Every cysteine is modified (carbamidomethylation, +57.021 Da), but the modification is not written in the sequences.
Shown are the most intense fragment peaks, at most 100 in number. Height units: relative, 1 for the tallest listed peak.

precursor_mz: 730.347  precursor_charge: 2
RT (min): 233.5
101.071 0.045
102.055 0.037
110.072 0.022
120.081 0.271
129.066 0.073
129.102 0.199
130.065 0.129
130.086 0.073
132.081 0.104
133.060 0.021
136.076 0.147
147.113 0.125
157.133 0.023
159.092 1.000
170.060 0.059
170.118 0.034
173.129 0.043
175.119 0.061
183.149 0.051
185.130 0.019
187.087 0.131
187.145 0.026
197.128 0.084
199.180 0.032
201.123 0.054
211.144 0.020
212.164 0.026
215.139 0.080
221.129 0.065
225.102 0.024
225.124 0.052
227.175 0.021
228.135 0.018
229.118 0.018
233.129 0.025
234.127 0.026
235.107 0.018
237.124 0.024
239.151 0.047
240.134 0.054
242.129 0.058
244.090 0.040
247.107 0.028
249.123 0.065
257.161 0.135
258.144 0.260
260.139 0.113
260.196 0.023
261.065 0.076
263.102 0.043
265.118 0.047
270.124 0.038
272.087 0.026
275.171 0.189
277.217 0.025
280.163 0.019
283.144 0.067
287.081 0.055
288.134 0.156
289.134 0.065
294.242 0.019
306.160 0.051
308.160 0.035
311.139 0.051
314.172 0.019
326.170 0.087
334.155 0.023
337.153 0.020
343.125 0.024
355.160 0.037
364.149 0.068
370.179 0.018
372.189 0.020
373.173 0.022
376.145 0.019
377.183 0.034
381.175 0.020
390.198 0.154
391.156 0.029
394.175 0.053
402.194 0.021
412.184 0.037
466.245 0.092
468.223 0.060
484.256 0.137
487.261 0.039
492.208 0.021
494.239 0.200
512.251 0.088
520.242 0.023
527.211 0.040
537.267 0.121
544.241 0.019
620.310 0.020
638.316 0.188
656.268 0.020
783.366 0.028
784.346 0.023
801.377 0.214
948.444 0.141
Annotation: 147.113 (y1+) | 275.171 (y2+) | 390.198 (y3+) | 537.267 (y4+) | 638.316 (y5+) | 801.377 (y6+) | 948.444 (y7+) | 225.124 (b2+) | 326.170 (b3+) | 512.251 (b4+) | 129.102 (y1-H2O+) | 130.086 (y1-NH3+) | 257.161 (y2-H2O+) | 258.144 (y2-NH3+) | 372.189 (y3-H2O+) | 373.173 (y3-NH3+) | 520.242 (y4-NH3+) | 783.366 (y6-H2O+) | 784.346 (y6-NH3+) | 308.160 (b3-H2O+) | 494.239 (b4-H2O+) | 197.128 (a2+) | 484.256 (a4+) | 187.145 (int. LT-CO) | 215.139 (int. LT) | 221.129 (int. TF-CO) | 235.107 (int. FD-CO) | 237.124 (int. YT-CO) | 244.090 (int. DQ) | 247.107 (int. YT-H2O) | 249.123 (int. TF) | 260.139 (int. TW-CO) | 263.102 (int. FD) | 265.118 (int. YT) | 270.124 (int. TW-H2O) | 283.144 (int. FY-CO) | 288.134 (int. TW) | 306.160 (int. WF-CO) | 311.139 (int. FY) | 334.155 (int. WF) | 364.149 (int. TFD) | 394.175 (int. FYT-H2O) | 412.184 (int. FYT) | 492.208 (int. TFDQ) | 527.211 (int. YTFD) | 101.071 (immonium Q) | 120.081 (immonium F) | 136.076 (immonium Y) | 159.092 (immonium W)
Ranked matches: {"[Gln->pyro-Glu]-QLTWFYTFDQK": "99%"}
Modified residues: cyclisation to pyroglutamate on the N-terminus | Theoretical neutral mass: 1458.6820 Da | Protein: CD48 antigen (CD48, P09326) | Species: Homo sapiens | Order not fixed by the main ion series: Q1-L2

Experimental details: This one is from Homo sapiens. The sample: material: peripheral blood mononuclear cells; treatment: untreated control; extract: cytoplasmic proteins; method: LC-MS/MS, Q Exactive. Digestion of the proteins employed trypsin. Fragmented using HCD.